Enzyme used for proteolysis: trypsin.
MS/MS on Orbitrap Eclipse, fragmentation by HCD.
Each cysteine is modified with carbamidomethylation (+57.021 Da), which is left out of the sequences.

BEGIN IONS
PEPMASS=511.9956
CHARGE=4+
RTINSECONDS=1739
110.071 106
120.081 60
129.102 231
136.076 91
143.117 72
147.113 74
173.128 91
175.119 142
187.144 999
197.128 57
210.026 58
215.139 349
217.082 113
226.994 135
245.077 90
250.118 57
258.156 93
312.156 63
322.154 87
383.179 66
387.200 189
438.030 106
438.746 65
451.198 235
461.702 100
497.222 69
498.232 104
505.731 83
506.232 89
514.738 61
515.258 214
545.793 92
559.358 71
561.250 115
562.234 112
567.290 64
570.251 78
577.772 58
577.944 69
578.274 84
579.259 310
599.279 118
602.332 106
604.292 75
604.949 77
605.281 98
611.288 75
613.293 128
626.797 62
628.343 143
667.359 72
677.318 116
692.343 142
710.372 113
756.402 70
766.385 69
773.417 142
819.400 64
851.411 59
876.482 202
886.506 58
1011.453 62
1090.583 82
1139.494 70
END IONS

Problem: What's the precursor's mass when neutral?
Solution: The expression (m/z − 1.00728) × 4 evaluates to 2043.953 Da.

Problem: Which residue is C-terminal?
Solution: Arginine, symbol R.

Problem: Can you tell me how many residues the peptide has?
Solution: It contains 17 residues.

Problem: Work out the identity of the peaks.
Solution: 175.119 -> y1+ +R | 322.154 -> y2+ +M[+15.9949] | 451.198 -> y3+ +E | 579.259 -> y4+ +Q | 692.343 -> y5+ +I | 851.411 -> y14++ | 215.139 -> b2+ +TL | 577.772 -> b10++ | 613.293 -> b11++ +A | 677.318 -> b12++ +Q | 258.156 -> y2-CH4SO+ | 387.200 -> y3-CH4SO+ | 515.258 -> y4-CH4SO+ | 561.250 -> y4-H2O+ | 562.234 -> y4-NH3+ | 628.343 -> y5-CH4SO+ | 756.402 -> y6-CH4SO+ | 819.400 -> y14-CH4SO++ | 197.128 -> b2-H2O+ | 570.251 -> b5-H2O+ | 604.292 -> b11-H2O++ | 187.144 -> a2+ | 217.082 -> int. ED-CO | 245.077 -> int. ED | 110.071 -> H immonium

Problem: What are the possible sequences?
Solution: TLEDEAKTHEAQIQEM[+15.9949]R
Confidence: 99%
Other candidates: none close

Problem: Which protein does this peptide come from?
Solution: Myosin-9 (Myh9, Q8VDD5), residues 1175 to 1191.

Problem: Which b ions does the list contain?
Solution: b2, b10, b11 and b12.

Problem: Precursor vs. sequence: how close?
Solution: +0.1 ppm, based on a calculated m/z of 511.9956.